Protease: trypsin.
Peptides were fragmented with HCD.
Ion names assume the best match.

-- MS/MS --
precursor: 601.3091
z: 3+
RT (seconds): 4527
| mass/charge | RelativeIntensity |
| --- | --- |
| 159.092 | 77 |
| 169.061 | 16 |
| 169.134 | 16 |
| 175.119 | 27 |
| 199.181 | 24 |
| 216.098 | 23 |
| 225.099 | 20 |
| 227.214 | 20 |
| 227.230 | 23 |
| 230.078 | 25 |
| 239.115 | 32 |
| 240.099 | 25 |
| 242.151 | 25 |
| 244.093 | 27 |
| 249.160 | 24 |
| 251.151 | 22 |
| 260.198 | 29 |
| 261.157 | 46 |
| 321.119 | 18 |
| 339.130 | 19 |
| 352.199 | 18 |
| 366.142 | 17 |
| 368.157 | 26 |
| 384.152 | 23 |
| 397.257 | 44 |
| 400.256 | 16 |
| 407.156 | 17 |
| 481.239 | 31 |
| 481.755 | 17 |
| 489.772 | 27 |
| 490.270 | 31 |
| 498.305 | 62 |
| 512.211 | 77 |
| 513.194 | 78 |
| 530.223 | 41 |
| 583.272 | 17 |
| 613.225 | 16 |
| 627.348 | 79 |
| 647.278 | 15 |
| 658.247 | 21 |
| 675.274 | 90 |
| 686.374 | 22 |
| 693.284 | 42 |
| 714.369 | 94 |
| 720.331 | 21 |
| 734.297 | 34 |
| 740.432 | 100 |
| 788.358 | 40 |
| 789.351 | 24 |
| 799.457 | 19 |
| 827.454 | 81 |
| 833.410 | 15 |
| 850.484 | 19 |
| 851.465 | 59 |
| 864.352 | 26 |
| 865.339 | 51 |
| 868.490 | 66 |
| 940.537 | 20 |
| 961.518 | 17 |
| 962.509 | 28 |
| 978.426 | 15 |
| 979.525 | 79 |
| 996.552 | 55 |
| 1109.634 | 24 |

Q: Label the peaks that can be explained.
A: y2 +IK 260.198; y3 +H 397.257; y4 +T 498.305; y5 +E 627.348; y6 +L 740.432; y7 +Q 868.490; y8 +Q 996.552; y9 +I 1109.634; b5 530.223; b6 +Y 693.284; y7-H2O 850.484; y7-NH3 851.465; y8-NH3 979.525; y8-H2O++ 489.772; y8-NH3++ 490.270; b2-NH3 169.061; b4-NH3 384.152; b5-H2O 512.211; b5-NH3 513.194; b6-H2O 675.274; b7-H2O 788.358; b7-NH3 789.351; TN internal 216.098; TH internal 239.115; IQ internal 242.151; NE internal 244.093; HI internal 251.151; THI internal 352.199; ETH internal 368.157; NEY internal 407.156; LETH internal 481.239

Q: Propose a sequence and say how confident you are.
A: QGTNEYIQQLETHIK
Assignment confidence: 0.99

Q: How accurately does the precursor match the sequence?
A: We calculate m/z 601.3075, so the error is +2.7 ppm.

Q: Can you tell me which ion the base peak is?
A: The peak at m/z 740.432 is the ion y6, which here means the last 6 residues (LETHIK), charge 1+.